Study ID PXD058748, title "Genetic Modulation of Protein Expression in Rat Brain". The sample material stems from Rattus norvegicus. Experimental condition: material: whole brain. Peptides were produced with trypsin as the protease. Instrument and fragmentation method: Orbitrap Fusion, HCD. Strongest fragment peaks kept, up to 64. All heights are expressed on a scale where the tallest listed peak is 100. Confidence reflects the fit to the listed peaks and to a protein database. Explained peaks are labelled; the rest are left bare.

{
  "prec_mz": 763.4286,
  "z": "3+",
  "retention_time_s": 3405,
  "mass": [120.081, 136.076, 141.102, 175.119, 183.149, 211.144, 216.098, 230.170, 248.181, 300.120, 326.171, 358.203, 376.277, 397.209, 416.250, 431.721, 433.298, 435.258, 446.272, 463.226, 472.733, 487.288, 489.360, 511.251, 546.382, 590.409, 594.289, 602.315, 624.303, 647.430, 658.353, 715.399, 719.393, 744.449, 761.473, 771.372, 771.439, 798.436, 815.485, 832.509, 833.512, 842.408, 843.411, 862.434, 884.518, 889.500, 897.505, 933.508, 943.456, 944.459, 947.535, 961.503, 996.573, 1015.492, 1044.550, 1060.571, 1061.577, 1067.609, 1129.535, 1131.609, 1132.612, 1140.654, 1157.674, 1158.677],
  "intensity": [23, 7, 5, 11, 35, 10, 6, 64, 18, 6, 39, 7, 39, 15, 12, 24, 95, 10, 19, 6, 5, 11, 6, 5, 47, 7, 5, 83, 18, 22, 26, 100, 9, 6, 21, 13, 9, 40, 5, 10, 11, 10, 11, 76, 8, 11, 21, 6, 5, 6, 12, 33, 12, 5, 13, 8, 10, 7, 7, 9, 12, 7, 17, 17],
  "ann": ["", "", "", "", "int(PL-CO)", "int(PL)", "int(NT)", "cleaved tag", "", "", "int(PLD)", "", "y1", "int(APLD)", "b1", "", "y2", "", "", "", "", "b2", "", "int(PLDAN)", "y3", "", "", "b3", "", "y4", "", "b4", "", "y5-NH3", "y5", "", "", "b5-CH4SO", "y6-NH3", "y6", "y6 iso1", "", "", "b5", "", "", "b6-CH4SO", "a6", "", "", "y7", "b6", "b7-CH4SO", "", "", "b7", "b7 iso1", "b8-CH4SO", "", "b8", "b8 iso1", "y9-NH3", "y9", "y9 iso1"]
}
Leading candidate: [TMT6plex]-WADLM[Oxidation]VVAPLDANTLGK[TMT6plex]
P(correct): 99%
PTMs: a TMT 6/10/11-plex tag on the N-terminus, oxidation on M5 and a TMT 6/10/11-plex tag on K17
Formula: C98[13C]8H172N22[15N]2O29S
Theoretical neutral mass: 2287.2652 Da
Intensity explained: 75%
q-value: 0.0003
Source protein: Phosphopantothenoylcysteine decarboxylase (Ppcdc, A0A8I6A6H7)
Residues: 151-167
Species: Rattus norvegicus
Precursor neutral mass: 2287.264 Da